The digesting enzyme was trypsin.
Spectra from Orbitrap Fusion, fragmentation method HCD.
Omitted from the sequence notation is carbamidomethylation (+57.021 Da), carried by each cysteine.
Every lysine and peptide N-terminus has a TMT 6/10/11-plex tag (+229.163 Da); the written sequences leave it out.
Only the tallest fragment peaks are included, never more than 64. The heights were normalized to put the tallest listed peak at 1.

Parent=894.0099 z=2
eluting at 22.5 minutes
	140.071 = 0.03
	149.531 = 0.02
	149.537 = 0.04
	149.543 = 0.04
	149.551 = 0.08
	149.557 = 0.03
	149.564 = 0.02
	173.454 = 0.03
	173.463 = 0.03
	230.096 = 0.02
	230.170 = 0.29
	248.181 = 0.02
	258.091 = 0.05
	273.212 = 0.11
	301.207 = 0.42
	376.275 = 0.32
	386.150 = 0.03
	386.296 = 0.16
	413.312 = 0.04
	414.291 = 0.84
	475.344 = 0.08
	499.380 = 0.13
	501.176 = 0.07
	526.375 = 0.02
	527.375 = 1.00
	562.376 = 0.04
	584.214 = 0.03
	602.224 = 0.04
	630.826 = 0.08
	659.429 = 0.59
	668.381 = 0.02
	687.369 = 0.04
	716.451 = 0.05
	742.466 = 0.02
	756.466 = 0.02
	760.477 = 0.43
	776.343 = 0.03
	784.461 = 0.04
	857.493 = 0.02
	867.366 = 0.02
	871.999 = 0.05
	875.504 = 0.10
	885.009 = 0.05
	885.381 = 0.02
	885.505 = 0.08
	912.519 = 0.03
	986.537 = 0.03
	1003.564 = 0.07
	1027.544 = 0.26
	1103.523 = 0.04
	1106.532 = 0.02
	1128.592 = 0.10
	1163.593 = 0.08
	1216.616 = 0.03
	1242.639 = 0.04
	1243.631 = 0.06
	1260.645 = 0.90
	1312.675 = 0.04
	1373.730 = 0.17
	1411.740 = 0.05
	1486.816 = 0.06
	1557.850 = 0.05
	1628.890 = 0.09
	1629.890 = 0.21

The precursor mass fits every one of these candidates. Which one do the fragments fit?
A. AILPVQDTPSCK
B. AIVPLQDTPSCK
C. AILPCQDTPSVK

The answer is C, AILPCQDTPSVK. b and y ions with a match: 11 for A, 7 for B and 22 for C.

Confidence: almost certain, 99%
Ions assigned:
230.096: int. PC-CO
230.170: intact tag
258.091: int. PC
273.212: a1
301.207: b1
376.275: y1
386.150: int. PCQ
386.296: a2
414.291: b2
475.344: y2
499.380: a3
501.176: int. PCQD
527.375: b3
562.376: y3
602.224: int. PCQDT
630.826: y9++
659.429: y4
687.369: y10++
742.466: y5-H2O
756.466: a5
760.477: y5
784.461: b5
857.493: y6-H2O
875.504: y6
885.009: precursor-H2O++
885.505: precursor-NH3++
912.519: b6
986.537: y7-NH3
1003.564: y7
1027.544: b7
1128.592: b8
1163.593: y8
1242.639: y9-H2O
1260.645: y9
1312.675: b10
1373.730: y10
1411.740: b11
1486.816: y11